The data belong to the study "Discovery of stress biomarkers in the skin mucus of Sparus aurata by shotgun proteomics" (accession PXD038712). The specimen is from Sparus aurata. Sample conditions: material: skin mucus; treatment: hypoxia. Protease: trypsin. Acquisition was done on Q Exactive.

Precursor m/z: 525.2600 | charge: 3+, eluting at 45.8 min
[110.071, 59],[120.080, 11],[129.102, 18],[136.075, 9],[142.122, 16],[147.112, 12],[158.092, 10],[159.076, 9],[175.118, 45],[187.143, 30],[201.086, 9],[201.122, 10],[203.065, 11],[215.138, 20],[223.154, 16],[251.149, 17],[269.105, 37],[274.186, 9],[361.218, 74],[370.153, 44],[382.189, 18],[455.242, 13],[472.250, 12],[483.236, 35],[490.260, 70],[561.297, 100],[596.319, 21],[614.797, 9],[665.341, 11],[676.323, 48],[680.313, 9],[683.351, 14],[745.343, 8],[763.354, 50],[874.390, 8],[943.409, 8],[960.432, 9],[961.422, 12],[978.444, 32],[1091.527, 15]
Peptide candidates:
#1 LTMHISQSDAESVR (99%)
Mods: none
Precursor error: +1.0 ppm
Share of listed intensity explained: 91%
Bond coverage: 12 of 13
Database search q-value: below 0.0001
Species: Sparus aurata
What each peak is: 175.118 -> y1 +R | 274.186 -> y2 +V | 361.218 -> y3 +S | 490.260 -> y4 +E | 561.297 -> y5 +A | 676.323 -> y6 +D | 763.354 -> y7 +S | 978.444 -> y9 +SQ | 1091.527 -> y10 +I | 614.797 -> y11(2+) +H | 680.313 -> y12(2+) +M | 215.138 -> b2 +LT | 483.236 -> b4 +MH | 596.319 -> b5 +I | 683.351 -> b6 +S | 158.092 -> y1-NH3 | 472.250 -> y4-H2O | 745.343 -> y7-H2O | 874.390 -> y8-NH3 | 960.432 -> y9-H2O | 961.422 -> y9-NH3 | 665.341 -> b6-H2O | 187.143 -> a2 | 455.242 -> a4 | 201.086 -> internal AE | 201.122 -> internal IS | 203.065 -> internal SD | 223.154 -> internal HI-CO | 251.149 -> internal HI | 269.105 -> internal MH | 370.153 -> internal TMH | 382.189 -> internal MHI | 110.071 -> Imm-H